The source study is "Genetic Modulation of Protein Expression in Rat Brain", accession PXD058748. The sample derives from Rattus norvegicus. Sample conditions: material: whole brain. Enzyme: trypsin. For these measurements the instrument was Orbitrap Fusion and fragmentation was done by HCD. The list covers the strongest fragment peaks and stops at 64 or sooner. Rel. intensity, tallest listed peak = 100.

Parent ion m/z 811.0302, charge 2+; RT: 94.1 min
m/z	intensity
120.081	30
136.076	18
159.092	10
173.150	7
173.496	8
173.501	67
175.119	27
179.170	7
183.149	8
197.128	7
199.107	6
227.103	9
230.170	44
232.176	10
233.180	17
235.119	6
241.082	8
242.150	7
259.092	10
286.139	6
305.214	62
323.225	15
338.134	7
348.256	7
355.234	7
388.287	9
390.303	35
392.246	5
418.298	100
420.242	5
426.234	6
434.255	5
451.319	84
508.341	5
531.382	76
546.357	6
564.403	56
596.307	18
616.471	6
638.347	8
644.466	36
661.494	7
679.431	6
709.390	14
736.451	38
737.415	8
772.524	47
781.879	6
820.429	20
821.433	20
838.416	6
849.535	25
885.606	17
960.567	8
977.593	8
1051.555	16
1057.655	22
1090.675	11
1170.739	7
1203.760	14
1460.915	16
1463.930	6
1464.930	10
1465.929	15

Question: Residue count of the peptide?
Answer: The peptide is 9 residues long.

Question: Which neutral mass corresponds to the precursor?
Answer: 1620.046 Da, from (m/z − 1.00728) × 2.

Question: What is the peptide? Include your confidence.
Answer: [+304.2071]-ILLQIGDIK[+304.2071]
Posterior probability: 99%
Competing matches: -

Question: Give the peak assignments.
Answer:
* 418.298 = b(1)
* 451.319 = y(1)
* 531.382 = b(2)
* 305.214 = intact tag
* 564.403 = y(2)
* 772.524 = b(4)
* 736.451 = y(4)
* 644.466 = b(3)
* 390.303 = a(1)
* 849.535 = y(5)
* 1057.655 = b(7)
* 885.606 = b(5)
* 1203.760 = y(8)
* 1090.675 = y(7)
* 977.593 = y(6)
* 960.567 = y(6)-NH3
* 355.234 = LLQ internal
* 1170.739 = b(8)
* 242.150 = LQ internal
* 616.471 = a(3)
* 679.431 = y(3)
* 286.139 = IGD internal

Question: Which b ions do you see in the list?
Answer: b1, b2, b3, b4, b5, b7 and b8.

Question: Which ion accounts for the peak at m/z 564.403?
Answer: The ion observed at m/z 564.403 is y(2). It represents the last 2 residues (IK), charge 1+.